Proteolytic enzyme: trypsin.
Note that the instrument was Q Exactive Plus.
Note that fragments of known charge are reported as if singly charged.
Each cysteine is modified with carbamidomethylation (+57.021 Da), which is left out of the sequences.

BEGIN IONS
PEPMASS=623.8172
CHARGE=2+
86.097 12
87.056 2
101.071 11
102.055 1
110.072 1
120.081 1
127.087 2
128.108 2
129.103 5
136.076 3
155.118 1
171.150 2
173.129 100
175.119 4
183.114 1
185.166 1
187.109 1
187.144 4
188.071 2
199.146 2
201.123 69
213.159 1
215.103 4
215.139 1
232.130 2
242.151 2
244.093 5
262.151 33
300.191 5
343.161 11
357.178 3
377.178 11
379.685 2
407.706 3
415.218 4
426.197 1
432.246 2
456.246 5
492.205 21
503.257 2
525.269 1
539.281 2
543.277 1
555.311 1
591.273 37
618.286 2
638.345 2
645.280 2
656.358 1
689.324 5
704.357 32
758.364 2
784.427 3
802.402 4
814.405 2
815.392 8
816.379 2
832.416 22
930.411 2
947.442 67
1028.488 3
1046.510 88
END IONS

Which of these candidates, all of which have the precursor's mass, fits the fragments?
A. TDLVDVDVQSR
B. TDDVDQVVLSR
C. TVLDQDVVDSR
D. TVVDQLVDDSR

TVVDQLVDDSR (D).

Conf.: 99%
Assigned peaks: immonium L/I 86.097, immonium Q 101.071, int(VV-CO) 171.150, a2 173.129, y1 175.119, b2-H2O 183.114, int(LV-CO) 185.166, int(VD-CO) 187.109, int(VV) 199.146, b2 201.123, int(LV) 213.159, int(VD) 215.103, int(QL) 242.151, int(DQ) 244.093, y2 262.151, b3 300.191, int(VDQ) 343.161, int(DQL) 357.178, y3 377.178, y7-H2O 2+ 407.706, b4 415.218, int(VDQL) 456.246, y4 492.205, b5-H2O 525.269, b5 543.277, y5 591.273, b6-H2O 638.345, b6 656.358, y6 704.357, y7-H2O 814.405, y7-NH3 815.392, y7 832.416, y8-NH3 930.411, y8 947.442, y9 1046.510